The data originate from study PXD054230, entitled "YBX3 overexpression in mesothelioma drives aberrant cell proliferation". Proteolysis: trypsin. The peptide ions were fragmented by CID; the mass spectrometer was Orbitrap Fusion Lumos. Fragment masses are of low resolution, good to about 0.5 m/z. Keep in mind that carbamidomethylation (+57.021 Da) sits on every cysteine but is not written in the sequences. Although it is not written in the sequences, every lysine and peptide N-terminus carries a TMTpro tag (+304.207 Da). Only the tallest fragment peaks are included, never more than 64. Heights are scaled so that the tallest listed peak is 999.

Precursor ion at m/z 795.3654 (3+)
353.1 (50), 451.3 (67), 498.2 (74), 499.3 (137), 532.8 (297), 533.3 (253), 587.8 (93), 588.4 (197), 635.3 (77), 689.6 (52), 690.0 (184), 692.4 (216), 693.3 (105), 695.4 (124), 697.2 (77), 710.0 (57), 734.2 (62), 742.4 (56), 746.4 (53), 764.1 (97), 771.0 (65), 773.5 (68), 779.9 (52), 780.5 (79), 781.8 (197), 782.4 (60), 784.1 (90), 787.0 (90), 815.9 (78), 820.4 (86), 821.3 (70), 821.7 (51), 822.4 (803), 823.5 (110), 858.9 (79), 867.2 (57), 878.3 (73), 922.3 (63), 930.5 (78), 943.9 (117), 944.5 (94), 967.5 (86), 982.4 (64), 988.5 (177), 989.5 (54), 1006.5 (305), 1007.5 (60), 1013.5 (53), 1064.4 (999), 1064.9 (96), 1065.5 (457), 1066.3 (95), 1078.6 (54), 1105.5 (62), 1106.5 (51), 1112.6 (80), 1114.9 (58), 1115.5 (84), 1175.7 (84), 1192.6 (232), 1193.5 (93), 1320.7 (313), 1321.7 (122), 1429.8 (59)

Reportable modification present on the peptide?
No, none.

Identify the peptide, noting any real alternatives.
#1 VECEPSWQPFQGHCYR: firm

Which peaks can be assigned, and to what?
1064.4 = y8, 822.4 = b4, 1320.7 = b8, 1006.5 = b6, 532.8 = y8^2, 533.3 = b2, 1192.6 = y9 or b7, 692.4 = y5, 781.8 = y12^2, 690.0 = y10^2, 988.5 = b6-18, 1321.7 = b8 iso1, 943.9 = b13^2, 823.5 = b4 iso1, 967.5 = y7, 820.4 = y6, 635.3 = y4, 498.2 = y3, 1105.5 = b15^2, 1007.5 = b6 iso1, 989.5 = b6-18 iso1

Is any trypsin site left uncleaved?
Missed sites: 0.